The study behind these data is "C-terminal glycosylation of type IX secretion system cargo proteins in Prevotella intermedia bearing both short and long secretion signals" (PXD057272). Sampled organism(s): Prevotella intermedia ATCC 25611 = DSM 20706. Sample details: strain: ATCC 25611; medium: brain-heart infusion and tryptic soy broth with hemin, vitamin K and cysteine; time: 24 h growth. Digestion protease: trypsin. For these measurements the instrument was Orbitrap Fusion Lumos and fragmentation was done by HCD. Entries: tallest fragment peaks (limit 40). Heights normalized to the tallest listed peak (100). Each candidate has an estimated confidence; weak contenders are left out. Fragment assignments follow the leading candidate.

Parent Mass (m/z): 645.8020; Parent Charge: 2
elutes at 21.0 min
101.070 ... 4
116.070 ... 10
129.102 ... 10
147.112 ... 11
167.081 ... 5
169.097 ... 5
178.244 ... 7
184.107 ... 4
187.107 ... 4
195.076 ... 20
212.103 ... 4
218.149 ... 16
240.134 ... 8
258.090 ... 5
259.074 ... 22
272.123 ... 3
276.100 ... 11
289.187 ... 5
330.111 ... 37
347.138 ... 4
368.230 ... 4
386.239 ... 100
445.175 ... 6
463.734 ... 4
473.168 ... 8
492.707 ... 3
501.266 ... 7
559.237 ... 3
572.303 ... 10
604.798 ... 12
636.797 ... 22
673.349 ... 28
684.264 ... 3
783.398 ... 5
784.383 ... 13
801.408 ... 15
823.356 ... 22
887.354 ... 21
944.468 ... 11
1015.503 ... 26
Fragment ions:
386.239 y4
330.111 b3-NH3
673.349 y7
1015.503 y10
636.797 prec-H2O++
259.074 b2-NH3
887.354 b8-H2O
218.149 y2
801.408 y8
784.383 y8-NH3
276.100 b2
944.468 y9
147.112 y1
572.303 y6
129.102 y1-H2O
473.168 b4-NH3
240.134 int(PAA)
501.266 y5
169.097 int(PA)
783.398 y8-H2O
258.090 b2-H2O
289.187 y3
212.103 b2-CH4SO
101.070 a1
463.734 y9-H2O++
347.138 b3
368.230 y4-H2O
272.123 int(E[Methyl]Q)
Peptide candidates:
  QM[Oxidation]AE[Methyl]QTADPAAK | very likely, 90%
Modifications: oxidation on M2 and methylation on E4
Monoisotopic mass: 1289.5922 Da
Precursor error: -2.1 ppm